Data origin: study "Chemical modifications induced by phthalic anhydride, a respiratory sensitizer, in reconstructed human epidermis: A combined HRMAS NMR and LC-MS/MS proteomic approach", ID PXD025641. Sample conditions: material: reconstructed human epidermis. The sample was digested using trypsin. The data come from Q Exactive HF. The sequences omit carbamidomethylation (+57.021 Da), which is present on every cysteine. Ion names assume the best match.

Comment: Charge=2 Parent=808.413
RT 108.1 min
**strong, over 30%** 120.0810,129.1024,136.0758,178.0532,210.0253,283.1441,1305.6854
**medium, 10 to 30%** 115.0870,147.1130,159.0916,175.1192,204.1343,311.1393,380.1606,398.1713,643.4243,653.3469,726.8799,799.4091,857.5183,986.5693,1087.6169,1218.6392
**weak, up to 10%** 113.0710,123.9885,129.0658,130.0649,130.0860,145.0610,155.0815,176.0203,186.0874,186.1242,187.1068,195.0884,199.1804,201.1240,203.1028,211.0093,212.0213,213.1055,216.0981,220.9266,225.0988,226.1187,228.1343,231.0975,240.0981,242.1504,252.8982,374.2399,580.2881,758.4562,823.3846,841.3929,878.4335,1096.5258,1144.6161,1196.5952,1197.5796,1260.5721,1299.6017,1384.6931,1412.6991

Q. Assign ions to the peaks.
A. imm Y at 136.0758 | a2 at 283.1441 | y12 at 1305.6854 | imm F at 120.0810 | y1-18 at 129.1024 | y10 at 1087.6169 | y12^2 at 653.3469 | b2 at 311.1393 | b3 at 398.1713 | y2 at 204.1343 | y1 at 147.1130 | y8 at 857.5183 | y9 at 986.5693 | p-18^2 at 799.4091 | y11 at 1218.6392 | b3-18 at 380.1606 | y13^2 at 726.8799 | y6 at 643.4243 | b12 at 1412.6991 | y7 at 758.4562 | internal TE-28 at 203.1028 | y2-18 at 186.1242 | internal TE at 231.0975 | a12 at 1384.6931 | y1-17 at 130.0860 | b11 at 1299.6017 | internal GIG at 228.1343 | y2-17 at 187.1068 | y4 at 374.2399

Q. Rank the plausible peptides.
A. YFSMTEVDRLGIGK (very high, 99%)